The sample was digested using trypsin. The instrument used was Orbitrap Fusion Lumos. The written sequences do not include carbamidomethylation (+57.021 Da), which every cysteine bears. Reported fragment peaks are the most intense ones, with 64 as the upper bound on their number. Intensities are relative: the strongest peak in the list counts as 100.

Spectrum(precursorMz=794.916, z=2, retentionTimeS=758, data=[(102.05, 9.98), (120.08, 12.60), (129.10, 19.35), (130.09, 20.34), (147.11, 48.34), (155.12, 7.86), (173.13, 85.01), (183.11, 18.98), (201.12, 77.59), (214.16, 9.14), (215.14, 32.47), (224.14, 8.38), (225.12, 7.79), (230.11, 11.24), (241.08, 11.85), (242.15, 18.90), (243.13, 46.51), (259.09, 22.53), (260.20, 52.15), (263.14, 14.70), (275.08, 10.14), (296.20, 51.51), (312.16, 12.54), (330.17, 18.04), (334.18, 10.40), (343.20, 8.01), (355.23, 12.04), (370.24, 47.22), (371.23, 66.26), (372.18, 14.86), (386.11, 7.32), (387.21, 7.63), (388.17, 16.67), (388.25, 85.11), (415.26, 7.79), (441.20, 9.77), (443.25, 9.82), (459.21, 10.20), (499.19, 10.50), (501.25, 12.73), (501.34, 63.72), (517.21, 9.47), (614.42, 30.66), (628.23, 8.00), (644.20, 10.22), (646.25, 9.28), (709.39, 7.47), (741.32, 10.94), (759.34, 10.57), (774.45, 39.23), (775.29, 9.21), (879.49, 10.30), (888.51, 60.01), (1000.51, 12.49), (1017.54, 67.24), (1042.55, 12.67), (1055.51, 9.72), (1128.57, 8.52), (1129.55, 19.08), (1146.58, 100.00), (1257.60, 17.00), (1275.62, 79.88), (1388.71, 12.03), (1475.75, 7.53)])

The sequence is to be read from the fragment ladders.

The precursor is at m/z 794.916, its charge is 2+, and its neutral mass is 1587.817 Da.

In the y series, reading runs from the C-terminus and begins at water plus a proton (19.018):
y1 147.11: +128.09 = K
y2 260.20: +113.09 = L/I
y3 388.25: +128.05 = Q
y4 501.34: +113.09 = L/I
y5 614.42: +113.08 = L/I
y6 774.45: +160.03 = C(+57.02)
y8 1017.54: +243.09 = a gap consistent with D + Q, or E + N, or G + W
y9 1146.58: +129.04 = E
y10 1275.62: +129.04 = E
y11 1388.71: +113.09 = L/I
y12 1475.75: +87.04 = S
Interval from the last y ion to the full peptide (MH+): 113.07 = L/I

b series, N-terminal residue first, counted from a proton (1.007):
b2 201.12: +200.11 = a gap consistent with L/I + S, or T + V
b4 443.25: +242.13 = a gap consistent with E + L/I, or K + N

From these steps alone: LSLEE[243.09]CLLQLK. Each L may be isoleucine.

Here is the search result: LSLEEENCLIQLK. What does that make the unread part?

243.09 Da is EN, whose residues add up to 243.086.
Its calculated mass is 1587.818 Da, and the precursor gives 1587.817.

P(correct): 0.99
Peak labels: [(147.11, "y1"), (260.20, "y2"), (388.25, "y3"), (501.34, "y4"), (614.42, "y5"), (774.45, "y6"), (1017.54, "y8"), (1146.58, "y9"), (1275.62, "y10"), (1388.71, "y11"), (1475.75, "y12"), (201.12, "b2"), (443.25, "b4"), (129.10, "y1-H2O"), (130.09, "y1-NH3"), (370.24, "y3-H2O"), (371.23, "y3-NH3"), (1000.51, "y8-NH3"), (1128.57, "y9-H2O"), (1129.55, "y9-NH3"), (1257.60, "y10-H2O"), (183.11, "b2-H2O"), (296.20, "b3-H2O"), (173.13, "a2"), (415.26, "a4"), (214.16, "int(IQ-CO)"), (215.14, "int(LE-CO)"), (225.12, "int(LE-H2O)"), (241.08, "int(EE-H2O)"), (242.15, "int(IQ)"), (243.13, "int(LE)"), (259.09, "int(EE)"), (275.08, "int(NC)"), (312.16, "int(SLE-H2O)"), (330.17, "int(SLE)"), (355.23, "int(LIQ)"), (372.18, "int(LEE)"), (387.21, "int(CLI)"), (459.21, "int(SLEE)"), (501.25, "int(NCLI)"), (102.05, "immonium E")]